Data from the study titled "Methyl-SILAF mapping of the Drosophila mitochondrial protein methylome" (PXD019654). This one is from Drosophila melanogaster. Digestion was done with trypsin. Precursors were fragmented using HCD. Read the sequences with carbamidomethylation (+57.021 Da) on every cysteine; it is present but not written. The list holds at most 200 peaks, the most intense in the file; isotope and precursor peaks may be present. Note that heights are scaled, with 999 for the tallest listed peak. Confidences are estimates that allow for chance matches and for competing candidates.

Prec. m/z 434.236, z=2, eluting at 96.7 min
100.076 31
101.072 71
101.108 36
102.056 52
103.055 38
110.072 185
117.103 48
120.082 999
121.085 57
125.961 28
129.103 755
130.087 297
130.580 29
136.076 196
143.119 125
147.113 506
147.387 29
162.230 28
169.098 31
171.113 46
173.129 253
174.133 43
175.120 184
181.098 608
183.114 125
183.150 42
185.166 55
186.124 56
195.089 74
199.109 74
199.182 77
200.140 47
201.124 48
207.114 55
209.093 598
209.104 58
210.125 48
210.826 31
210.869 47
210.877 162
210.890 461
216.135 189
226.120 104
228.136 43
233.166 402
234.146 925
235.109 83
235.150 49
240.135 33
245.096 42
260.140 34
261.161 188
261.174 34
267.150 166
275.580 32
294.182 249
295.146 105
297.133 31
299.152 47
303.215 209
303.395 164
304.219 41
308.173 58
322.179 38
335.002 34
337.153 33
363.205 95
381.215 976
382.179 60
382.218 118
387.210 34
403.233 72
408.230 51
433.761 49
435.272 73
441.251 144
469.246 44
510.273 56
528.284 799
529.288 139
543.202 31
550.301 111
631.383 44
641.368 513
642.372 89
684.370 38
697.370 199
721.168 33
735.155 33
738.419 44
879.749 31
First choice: EPLFFSK - 99%
Matched intensity: 61%
Organism: Drosophila melanogaster
Order not shown by the fragments: none
Assignments:
immonium K	101.108
a1	102.056
immonium F	120.082
immonium F iso1	121.085
y1-18	129.103
y1-17	130.087
y1	147.113
a2	199.109
int(FS-28)	207.114
b2-18	209.093
y2-18	216.135
int(LF-28)	233.166
y2	234.146
int(FS)	235.109
y2 iso1	235.150
int(LF)	261.161
int(FF-28)	267.150
int(FF)	295.146
b3-18	322.179
y3-18	363.205
y3	381.215
int(FFS)	382.179
y3 iso1	382.218
int(LFF)	408.230
b4-18	469.246
y4-18	510.273
y4	528.284
y4 iso1	529.288
y5	641.368
y5 iso1	642.372
y6	738.419